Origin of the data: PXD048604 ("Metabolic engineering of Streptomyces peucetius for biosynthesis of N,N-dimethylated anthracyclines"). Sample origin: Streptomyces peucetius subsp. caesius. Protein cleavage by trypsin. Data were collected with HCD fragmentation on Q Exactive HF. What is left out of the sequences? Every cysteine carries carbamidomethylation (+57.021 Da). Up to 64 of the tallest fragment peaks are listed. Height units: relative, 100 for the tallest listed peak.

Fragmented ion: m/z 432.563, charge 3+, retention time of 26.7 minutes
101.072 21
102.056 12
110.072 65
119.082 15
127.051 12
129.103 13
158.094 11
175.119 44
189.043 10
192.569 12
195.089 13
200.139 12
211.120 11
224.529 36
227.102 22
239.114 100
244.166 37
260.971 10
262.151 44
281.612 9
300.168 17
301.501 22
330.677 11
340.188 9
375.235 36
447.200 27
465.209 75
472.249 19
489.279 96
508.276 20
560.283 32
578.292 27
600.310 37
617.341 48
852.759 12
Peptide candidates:
- HTPELTQNLSR - 0.99
Monoisotopic mass: 1294.6630 Da
Matched peaks: 239.114: b2 | 489.279: y4 | 465.209: b4 | 110.072: imm. H | 617.341: y5 | 262.151: y2 | 175.119: y1 | 600.310: y5-17 | 375.235: y3 | 560.283: b5-18 | 447.200: b4-18 | 578.292: b5 | 227.102: int. PE | 101.072: imm. Q | 472.249: y4-17 | 300.168: y5-18^2 | 102.056: imm. E | 211.120: a2 | 158.094: y1-17 | 340.188: int. PEL